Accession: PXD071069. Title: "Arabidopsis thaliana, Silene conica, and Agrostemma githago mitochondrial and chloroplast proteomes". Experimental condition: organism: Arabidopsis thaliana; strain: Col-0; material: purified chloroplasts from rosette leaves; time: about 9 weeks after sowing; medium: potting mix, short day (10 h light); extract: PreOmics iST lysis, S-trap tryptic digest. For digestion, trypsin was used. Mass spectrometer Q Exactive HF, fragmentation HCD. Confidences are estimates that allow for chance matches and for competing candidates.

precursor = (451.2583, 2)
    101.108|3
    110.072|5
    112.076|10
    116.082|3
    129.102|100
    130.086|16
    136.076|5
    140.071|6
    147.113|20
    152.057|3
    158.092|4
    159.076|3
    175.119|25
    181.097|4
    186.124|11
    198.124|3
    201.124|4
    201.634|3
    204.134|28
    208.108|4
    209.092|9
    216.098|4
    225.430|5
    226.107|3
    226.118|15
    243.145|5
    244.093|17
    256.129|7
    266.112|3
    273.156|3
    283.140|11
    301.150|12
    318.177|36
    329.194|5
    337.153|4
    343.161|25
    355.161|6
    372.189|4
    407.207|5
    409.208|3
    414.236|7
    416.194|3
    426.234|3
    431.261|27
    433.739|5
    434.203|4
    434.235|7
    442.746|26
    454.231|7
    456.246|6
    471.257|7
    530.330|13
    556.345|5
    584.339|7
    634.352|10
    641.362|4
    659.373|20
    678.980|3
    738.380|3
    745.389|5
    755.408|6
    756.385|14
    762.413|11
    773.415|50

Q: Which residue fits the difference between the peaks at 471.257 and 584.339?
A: The residue mass of leucine or isoleucine (L/I) is 113.084, which matches the gap of 113.082.

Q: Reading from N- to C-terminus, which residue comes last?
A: That is lysine (K).

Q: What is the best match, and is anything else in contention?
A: KNEVINGK
Confidence: 0.99

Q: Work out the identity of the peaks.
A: 129.102 y1-H2O | 773.415 y7 | 318.177 y3 | 204.134 y2 | 431.261 y4 | 442.746 precursor-NH3^2+ | 343.161 int NEV | 659.373 y6 | 147.113 y1 | 244.093 int NE | 130.086 y1-NH3 | 226.118 b2-NH3 | 756.385 y7-NH3 | 530.330 y5 | 301.150 y3-NH3 | 186.124 y2-H2O | 414.236 y4-NH3 | 454.231 b4-NH3 | 584.339 b5 | 471.257 b4 | 355.161 b3-NH3 | 456.246 int NEVI | 755.408 b7 | 556.345 a5 | 243.145 b2 | 372.189 b3 | 641.362 y6-H2O | 216.098 int NE-CO | 738.380 b7-NH3 | 101.108 a1

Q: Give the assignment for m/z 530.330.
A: m/z 530.330, ion y5, the last 5 residues (VINGK), charge 1+.